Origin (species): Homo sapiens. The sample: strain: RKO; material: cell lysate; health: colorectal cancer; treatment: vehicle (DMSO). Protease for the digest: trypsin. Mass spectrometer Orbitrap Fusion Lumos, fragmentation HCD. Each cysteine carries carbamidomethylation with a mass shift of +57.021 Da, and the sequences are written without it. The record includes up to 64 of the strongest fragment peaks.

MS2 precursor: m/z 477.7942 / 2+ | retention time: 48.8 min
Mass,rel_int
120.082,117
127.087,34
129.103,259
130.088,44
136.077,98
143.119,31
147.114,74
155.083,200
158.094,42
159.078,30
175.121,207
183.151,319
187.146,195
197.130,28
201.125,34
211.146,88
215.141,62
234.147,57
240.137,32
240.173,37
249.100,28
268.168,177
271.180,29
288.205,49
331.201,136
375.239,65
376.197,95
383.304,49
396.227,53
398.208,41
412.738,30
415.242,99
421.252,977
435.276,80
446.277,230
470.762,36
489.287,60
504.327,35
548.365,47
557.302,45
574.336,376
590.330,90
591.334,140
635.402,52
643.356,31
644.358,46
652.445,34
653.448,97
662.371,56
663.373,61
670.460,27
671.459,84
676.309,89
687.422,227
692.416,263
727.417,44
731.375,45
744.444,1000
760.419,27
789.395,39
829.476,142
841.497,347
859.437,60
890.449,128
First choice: LPGLQATVR
Probability correct: 0.99
Precursor mass error: +8.4 ppm
Explained intensity: 57%
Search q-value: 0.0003
Protein match: Nuclear pore complex protein Nup205 (NUP205, Q92621)
Taxon: Homo sapiens
Order taken from the database: T7-V8
Matched peaks: 175.121 -> y1, 375.239 -> y3, 446.277 -> y4, 574.336 -> y5, 687.422 -> y6, 744.444 -> y7, 841.497 -> y8, 421.252 -> y8++, 211.146 -> b2, 268.168 -> b3, 158.094 -> y1-NH3, 727.417 -> y7-NH3, 412.738 -> y8-NH3++, 183.151 -> a2, 240.173 -> a3, 127.087 -> PG-CO internal, 155.083 -> PG internal, 201.125 -> TV internal, 396.227 -> PGLQ internal
Another precursor seems to contribute: LKGEM(ox)M(ox)DLQHGSLFLR/4 at m/z 477.50, with 288.205 -> y2, 435.276 -> y3, 548.365 -> y4, 692.416 -> y6, 829.476 -> y7